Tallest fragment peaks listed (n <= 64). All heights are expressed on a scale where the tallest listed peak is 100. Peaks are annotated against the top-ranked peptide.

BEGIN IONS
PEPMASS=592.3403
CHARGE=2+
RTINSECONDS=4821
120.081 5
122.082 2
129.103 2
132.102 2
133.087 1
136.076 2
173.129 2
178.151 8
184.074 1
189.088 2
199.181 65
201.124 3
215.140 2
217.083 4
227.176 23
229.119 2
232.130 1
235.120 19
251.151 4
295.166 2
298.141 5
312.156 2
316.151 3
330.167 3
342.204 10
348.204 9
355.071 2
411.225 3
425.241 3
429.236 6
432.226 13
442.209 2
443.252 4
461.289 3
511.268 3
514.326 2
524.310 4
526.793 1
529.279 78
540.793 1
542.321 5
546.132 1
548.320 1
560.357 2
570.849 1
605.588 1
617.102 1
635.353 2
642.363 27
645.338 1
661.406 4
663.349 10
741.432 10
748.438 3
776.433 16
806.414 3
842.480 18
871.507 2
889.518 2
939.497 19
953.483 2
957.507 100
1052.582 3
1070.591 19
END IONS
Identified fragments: 295.166 y2 +LY; 432.226 y3 +H; 529.279 y4 +P; 642.363 y5 +L; 741.432 y6 +V; 842.480 y7 +T; 957.507 y8 +D; 1070.591 y9 +L; 227.176 b2 +LL; 342.204 b3 +D; 443.252 b4 +T; 542.321 b5 +V; 889.518 b8 +LPH; 511.268 y4-H2O; 939.497 y8-H2O; 1052.582 y9-H2O; 526.793 y9-H2O 2+; 425.241 b4-H2O; 524.310 b5-H2O; 871.507 b8-H2O; 199.181 a2; 514.326 a5; 173.129 int TV-CO; 189.088 int DT-CO; 201.124 int TV; 217.083 int DT; 229.119 int LD; 235.120 int PH; 251.151 int HL; 298.141 int DTV-H2O; 312.156 int LDT-H2O; 316.151 int DTV; 330.167 int LDT; 348.204 int LPH; 429.236 int LDTV; 461.289 int LPHL; 136.076 immonium Y
Call: LLDTVLPHLY
Certainty: 0.99
Mods: none | Formula: C57H90N12O15 | Monoisotopic mass: 1182.6649 Da | Bond coverage: 8 of 9 | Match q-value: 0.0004 | Neutral mass: 1182.666 Da | Stretches of unproven order: L9-Y10

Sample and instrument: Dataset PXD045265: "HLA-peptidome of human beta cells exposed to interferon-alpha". Material from Homo sapiens was analysed. Conditions of this sample: strain: ECN90 beta-cell line; material: pancreatic beta cells; treatment: interferon-alpha; fraction: even HPLC fractions pool. The workflow contained no protease digestion step. Acquired on Q Exactive HF.